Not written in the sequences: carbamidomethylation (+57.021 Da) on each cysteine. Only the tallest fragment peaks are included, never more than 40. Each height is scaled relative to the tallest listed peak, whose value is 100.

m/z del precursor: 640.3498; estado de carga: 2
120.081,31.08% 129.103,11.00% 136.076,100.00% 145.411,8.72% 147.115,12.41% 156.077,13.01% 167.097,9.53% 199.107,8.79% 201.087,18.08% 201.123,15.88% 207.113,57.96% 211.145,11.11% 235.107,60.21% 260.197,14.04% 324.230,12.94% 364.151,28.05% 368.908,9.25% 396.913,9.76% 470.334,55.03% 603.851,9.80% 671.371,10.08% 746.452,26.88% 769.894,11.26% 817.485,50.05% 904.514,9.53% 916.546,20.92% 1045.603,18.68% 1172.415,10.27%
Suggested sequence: YAEVAFEPLLK
Confidence in the match: firm
Mods: none
Monoisotopic mass: 1278.6860 Da
Explained intensity: 81%
Cleavages seen: 7 of 10
From protein: DNA, SC020 (AO090020000162, Q2U4X6)
Position in protein: 374-384
Organism: Aspergillus oryzae
Neutral mass: 1278.685 Da
Marked peaks: immonium Y (136.076) | b2 (235.107) | a2 (207.113) | y4 (470.334) | y7 (817.485) | immonium F (120.081) | b3 (364.151) | y6 (746.452) | y8 (916.546) | y9 (1045.603) | int. AE (201.087) | y2 (260.197) | int. PLL (324.230) | y1 (147.115) | int. PL (211.145) | y1-H2O (129.103)

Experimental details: The study's record names Lathyrus oleraceus and Aspergillus oryzae RIB40. Aqueous extracts of colonized peas; SDC lysis, TCEP/CAA reduction-alkylation, Lys-C/trypsin digestion, C18 cleanup; nanoLC C18 85 min gradient, Orbitrap Exploris 480 DDA HCD, technical triplicates. The sample: material: aqueous extract of colonized pea; time: 7 days; medium: whole yellow pea (solid-state fermentation). The enzyme used for digestion was trypsin. The measurements were made on Orbitrap Exploris 480.